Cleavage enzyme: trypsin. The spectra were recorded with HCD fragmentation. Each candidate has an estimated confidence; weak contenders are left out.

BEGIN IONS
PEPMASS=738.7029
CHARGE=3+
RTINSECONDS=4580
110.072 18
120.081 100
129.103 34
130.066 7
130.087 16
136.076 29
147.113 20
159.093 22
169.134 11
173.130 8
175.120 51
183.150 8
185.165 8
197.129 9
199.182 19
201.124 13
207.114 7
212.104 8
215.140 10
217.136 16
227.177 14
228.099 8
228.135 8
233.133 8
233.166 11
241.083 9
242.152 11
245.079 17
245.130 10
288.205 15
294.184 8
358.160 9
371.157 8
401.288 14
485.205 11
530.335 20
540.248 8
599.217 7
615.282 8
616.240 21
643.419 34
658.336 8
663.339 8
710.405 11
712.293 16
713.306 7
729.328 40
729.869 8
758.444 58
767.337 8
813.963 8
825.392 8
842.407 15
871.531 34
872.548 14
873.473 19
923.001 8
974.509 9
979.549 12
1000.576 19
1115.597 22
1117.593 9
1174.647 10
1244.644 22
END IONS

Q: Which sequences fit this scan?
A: NPSADMLLQEDELDLELIR
P(correct): 99%

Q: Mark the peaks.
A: 175.120 (y1) | 212.104 (b2) | 288.205 (y2) | 371.157 (internal PSAD) | 401.288 (y3) | 485.205 (b5) | 530.335 (y4) | 599.217 (b6-NH3) | 615.282 (internal PSADML) | 616.240 (b6) | 643.419 (y5) | 712.293 (b7-NH3) | 729.328 (b7) | 758.444 (y6) | 825.392 (b8-NH3) | 842.407 (b8) | 871.531 (y7) | 1000.576 (y8) | 1115.597 (y9) | 1244.644 (y10)

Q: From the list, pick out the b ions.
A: b2, b5, b6, b7 and b8.

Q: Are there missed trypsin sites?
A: None were missed.

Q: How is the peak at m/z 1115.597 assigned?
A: Ion: y9. m/z: 1115.597. Corresponds to the last 9 residues (DELDLELIR), charge 1+.

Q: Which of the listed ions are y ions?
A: y1, y2, y3, y4, y5, y6, y7, y8, y9 and y10.